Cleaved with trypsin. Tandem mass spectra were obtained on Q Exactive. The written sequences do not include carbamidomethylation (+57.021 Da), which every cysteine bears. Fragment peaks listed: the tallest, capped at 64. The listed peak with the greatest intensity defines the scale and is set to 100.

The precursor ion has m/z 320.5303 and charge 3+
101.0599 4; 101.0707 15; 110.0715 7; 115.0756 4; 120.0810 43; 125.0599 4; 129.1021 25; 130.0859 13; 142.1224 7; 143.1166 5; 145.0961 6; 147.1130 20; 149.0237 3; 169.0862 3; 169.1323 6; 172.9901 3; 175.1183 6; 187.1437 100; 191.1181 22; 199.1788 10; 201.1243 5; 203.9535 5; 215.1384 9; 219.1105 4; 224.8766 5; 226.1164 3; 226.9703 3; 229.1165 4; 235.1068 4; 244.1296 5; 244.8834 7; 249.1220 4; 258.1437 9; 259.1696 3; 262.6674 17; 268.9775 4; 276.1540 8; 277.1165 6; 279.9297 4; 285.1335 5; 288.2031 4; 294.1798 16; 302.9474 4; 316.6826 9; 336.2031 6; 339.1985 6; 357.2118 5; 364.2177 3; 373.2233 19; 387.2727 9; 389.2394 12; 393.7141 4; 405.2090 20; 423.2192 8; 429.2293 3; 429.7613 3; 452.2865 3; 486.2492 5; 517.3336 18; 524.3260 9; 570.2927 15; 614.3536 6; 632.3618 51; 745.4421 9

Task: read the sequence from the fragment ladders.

Precursor m/z = 320.5303, charge = 3+, neutral mass = 958.569 Da.

Stepping through the y ions from the C-terminus, beginning from water plus a proton (19.018):
y1 147.1130: +128.0952 = K
y2 276.1540: +129.0410 = E
y3 389.2394: +113.0854 = L/I
y4 517.3336: +128.0942 = K
y5 632.3618: +115.0282 = D
y6 745.4421: +113.0803 = L/I
Beyond the last y ion, up to the whole peptide (MH+): 214.13 = possibly L/I + T (order not shown)

Combined: {214.13}LDKLEK. These steps give only the mass of each gap. L = Leu or Ile.

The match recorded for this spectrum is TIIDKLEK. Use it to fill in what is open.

214.13: TI, 214.132 by calculation
Total: 958.570 Da calculated, 958.569 Da from the precursor.

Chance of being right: 0.99
Annotated peaks:
y1-H2O	129.1021
y1-NH3	130.0859
y1	147.1130
a2	187.1437
int. ID-CO	201.1243
b2	215.1384
int. ID	229.1165
int. DK	244.1296
y2-H2O	258.1437
y4++	259.1696
y2	276.1540
y5++	316.6826
int. IDK	357.2118
y6-H2O++	364.2177
y6++	373.2233
y3	389.2394
y7++	429.7613
y4	517.3336
y5-H2O	614.3536
y5	632.3618
y6	745.4421